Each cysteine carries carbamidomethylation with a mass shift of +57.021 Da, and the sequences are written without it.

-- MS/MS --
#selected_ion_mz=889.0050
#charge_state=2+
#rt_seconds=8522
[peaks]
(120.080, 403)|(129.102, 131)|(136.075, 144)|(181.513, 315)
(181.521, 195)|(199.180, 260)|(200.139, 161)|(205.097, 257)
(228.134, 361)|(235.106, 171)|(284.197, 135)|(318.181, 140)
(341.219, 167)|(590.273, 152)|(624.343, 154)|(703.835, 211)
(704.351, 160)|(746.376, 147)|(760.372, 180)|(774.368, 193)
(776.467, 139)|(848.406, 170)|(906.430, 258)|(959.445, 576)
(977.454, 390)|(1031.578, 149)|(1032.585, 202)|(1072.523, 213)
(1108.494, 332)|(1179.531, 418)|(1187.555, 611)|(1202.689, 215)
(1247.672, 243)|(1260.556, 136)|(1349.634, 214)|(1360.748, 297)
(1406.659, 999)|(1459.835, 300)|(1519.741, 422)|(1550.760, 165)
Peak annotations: Y immonium (136.075), y(1) (205.097), y(2) (318.181), b(11)^2+ (624.343), b(7) (776.467), b(11) (1247.672), b(13) (1459.835)
Suggested sequence: DLLLAIHPPNYIVLW - 0.80
Precursor neutral mass: 1775.995 Da

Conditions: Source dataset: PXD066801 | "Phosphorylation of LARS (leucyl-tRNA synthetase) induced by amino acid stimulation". Species: Homo sapiens. Conditions of this sample: strain: HEK293T; material: cells; genotype: overexpression of FLAG-tagged LARS; extract: anti-FLAG affinity purification, in-gel digest of LARS band. The protein sample was treated with trypsin for digestion. Note that the instrument was Orbitrap Eclipse.